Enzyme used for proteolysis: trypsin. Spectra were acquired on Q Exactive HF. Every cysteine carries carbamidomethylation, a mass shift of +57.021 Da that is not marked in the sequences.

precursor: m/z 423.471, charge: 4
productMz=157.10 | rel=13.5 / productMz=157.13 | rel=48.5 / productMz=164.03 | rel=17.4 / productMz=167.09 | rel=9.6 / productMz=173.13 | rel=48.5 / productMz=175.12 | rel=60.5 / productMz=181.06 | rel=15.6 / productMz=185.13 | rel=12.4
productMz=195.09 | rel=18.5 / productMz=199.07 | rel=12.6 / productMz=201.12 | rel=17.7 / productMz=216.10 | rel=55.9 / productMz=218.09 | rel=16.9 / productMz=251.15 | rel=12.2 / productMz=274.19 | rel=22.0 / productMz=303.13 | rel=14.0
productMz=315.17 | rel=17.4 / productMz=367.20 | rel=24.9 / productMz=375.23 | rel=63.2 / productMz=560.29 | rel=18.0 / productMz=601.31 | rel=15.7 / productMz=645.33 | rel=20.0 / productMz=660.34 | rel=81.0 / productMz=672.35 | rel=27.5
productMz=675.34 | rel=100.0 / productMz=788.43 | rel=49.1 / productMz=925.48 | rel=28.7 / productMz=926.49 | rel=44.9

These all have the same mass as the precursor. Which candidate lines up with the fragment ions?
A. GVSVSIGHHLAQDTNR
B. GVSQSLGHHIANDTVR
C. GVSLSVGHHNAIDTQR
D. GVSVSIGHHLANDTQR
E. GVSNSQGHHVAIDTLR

Answer: B, GVSQSLGHHIANDTVR. Tally of matched b and y ions: 2 for A, 10 for B, 2 for C, 2 for D and 2 for E.

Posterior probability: 0.99
Identified fragments: [(675.34, "y6"), (660.34, "y12++"), (375.23, "y3"), (175.12, "y1"), (216.10, "internal SQ"), (788.43, "y7"), (157.13, "internal IA-CO"), (173.13, "internal SL-CO"), (925.48, "y8"), (274.19, "y2"), (195.09, "internal GH"), (560.29, "y10++"), (201.12, "internal SL"), (315.17, "internal VSQ"), (601.31, "b12++"), (303.13, "internal SQS"), (157.10, "b2"), (185.13, "internal IA"), (251.15, "internal HI"), (167.09, "internal GH-CO")]